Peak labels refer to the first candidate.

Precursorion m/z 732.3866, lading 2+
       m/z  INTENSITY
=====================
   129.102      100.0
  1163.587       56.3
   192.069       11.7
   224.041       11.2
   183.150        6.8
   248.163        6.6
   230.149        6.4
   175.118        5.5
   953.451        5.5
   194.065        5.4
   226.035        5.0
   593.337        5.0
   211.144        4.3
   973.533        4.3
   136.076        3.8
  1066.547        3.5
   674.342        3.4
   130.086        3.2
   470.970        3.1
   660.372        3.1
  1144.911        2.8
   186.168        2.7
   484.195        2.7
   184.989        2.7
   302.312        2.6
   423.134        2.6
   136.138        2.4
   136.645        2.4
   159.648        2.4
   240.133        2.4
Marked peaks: y1 = 175.118, y5 = 593.337, y8 = 953.451, y9 = 1066.547, y10 = 1163.587
Matches:
  ATKPIMNDTGFIR (good)
Mods: none
Molecular formula: C64H106N18O19S
Explained intensity: 27%
Bond coverage: 5 of 12
Protein: Putative endonuclease MutS2 (mutSB, P94545)
Species: Bacillus subtilis
Observed mass: 1462.759 Da
Residues whose order the peaks leave open: A1-K3, M6-D8, T9-I12

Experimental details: Sample source (organism): Bacillus subtilis subsp. subtilis str. 168. Sample details: strain: 168. Protease: trypsin. The measurements were made on Q Exactive.